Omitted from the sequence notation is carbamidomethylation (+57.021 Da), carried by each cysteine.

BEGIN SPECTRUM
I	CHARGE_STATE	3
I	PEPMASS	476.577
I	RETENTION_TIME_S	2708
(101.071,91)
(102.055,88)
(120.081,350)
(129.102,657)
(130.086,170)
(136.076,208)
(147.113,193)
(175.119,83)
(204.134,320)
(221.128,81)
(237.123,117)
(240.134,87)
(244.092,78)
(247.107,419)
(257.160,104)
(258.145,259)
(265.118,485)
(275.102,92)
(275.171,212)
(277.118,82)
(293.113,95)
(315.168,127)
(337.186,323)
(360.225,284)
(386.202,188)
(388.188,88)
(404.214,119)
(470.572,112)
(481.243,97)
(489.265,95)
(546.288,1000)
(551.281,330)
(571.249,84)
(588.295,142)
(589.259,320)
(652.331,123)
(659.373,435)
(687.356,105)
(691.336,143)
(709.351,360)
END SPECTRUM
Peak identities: 147.113 is y(1) +K, 275.171 is y(2) +Q, 404.214 is y(3) +E, 551.281 is y(4) +F, 652.331 is y(5) +T, 709.351 is y(6) +G, 129.102 is y(1)-H2O, 130.086 is y(1)-NH3, 257.160 is y(2)-H2O, 258.145 is y(2)-NH3, 386.202 is y(3)-H2O, 691.336 is y(6)-H2O, 275.102 is b(2)-NH3, 589.259 is b(5)-NH3, 101.071 is a(1), 470.572 is precursor-H2O+++, 315.168 is internal KEG, 102.055 is Imm-E, 120.081 is Imm-F, 136.076 is Imm-Y
Hits:
1) QYKEGLGTFEQK (0.99)
Modifications: none
Molecular formula: C64H98N16O21
Calculated mass: 1426.7092 Da
Bond coverage: 6 of 11
Neutral mass: 1426.709 Da
Probable second peptide in the scan: EYLGEGVGK, charge 2, m/z 476.24; its peaks: 204.134 is y(2), 293.113 is b(2), 360.225 is y(4), 489.265 is y(5), 546.288 is y(6), 659.373 is y(7)

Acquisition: organism=Bacillus atrophaeus ATCC 9372. The sample: strain: ATCC 9372; material: spores; extract: SDS-PAGE single band, trypsin digest. Proteolysis was carried out with trypsin. The experiment used Q Exactive HF as its mass spectrometer.